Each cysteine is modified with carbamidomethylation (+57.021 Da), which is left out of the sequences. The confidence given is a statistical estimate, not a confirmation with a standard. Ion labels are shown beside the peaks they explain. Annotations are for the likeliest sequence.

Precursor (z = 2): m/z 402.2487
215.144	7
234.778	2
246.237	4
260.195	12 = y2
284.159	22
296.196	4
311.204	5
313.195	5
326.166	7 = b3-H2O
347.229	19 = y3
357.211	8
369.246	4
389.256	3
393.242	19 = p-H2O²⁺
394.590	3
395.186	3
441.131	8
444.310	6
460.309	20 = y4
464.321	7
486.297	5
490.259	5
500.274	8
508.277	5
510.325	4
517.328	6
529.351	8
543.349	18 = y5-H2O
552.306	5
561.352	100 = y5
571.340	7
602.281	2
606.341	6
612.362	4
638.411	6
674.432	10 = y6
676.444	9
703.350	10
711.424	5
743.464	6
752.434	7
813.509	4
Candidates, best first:
- ELTLSIK (confidence 99%)
Molecular formula: C36H66N8O12 | Calculated mass: 802.4800 Da | Error: +3.5 ppm | Observed mass: 802.483 Da

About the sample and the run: Digestion enzyme: trypsin. MS used: timsTOF Pro.